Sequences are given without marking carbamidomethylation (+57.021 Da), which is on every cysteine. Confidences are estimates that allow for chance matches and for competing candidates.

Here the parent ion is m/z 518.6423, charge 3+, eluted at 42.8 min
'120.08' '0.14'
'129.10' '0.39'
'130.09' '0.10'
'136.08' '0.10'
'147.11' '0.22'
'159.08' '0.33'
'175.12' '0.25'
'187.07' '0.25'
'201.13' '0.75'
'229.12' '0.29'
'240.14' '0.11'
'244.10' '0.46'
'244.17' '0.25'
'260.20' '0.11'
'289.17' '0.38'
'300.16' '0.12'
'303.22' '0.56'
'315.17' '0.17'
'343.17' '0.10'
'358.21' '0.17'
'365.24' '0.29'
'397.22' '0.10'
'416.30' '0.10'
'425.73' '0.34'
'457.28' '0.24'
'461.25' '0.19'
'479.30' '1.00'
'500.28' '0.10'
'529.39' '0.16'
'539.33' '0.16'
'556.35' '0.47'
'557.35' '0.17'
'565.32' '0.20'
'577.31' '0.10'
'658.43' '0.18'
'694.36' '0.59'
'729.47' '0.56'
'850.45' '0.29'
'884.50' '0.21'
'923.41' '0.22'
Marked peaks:
* 147.11 = y1
* 244.17 = y2
* 358.21 = y3
* 457.28 = y4
* 556.35 = y5
* 884.50 = y9
* 129.10 = y1-H2O
* 130.09 = y1-NH3
* 240.14 = b2-H2O
* 539.33 = b5-H2O
Candidate: EKISVIGN(deam)GVVVNPK (85%)
Chemical formula: C69H120N18O22; Monoisotopic mass: 1552.8825 Da; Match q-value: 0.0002

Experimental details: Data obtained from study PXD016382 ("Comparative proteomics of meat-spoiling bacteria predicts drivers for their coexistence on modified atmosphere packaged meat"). The sample: material: bacterial cells; medium: meat simulation medium; time: exponential growth phase. Peptides were generated by digestion with trypsin. Instrument used: Q Exactive HF-X. Fragmentation used: HCD.